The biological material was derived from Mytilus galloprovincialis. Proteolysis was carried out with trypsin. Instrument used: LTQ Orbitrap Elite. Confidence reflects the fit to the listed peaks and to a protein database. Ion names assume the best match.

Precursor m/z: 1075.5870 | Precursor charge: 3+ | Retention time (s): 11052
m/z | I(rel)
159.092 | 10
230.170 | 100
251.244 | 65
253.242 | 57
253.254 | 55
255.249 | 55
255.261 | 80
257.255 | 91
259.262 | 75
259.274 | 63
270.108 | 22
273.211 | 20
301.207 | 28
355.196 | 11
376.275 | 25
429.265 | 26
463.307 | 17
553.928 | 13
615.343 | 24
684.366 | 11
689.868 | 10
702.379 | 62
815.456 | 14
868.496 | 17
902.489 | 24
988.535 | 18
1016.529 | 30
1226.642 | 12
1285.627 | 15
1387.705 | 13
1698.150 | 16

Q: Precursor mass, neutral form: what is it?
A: The expression (m/z − 1.00728) × 3 evaluates to 3223.739 Da.

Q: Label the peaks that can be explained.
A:
159.09  immonium W
230.17  tag ion
270.11  int(PGD)
273.21  a1+
301.21  b1+
376.28  y1+
429.27  b2+
463.31  y2+
615.34  b3+
684.37  b4-H2O+
702.38  b4+
815.46  b5+
868.50  y5+
902.49  b6+
988.54  a7+
1016.53  b7+
1285.63  b10+

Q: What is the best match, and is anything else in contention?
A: (+229.16)-AQWSISNPGDIPFK(+229.16)ELDEYLSK(+229.16) - 99%

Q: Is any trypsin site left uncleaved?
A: 1, namely after K14.

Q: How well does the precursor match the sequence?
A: The calculated m/z is 1075.5864, so the error is +0.6 ppm.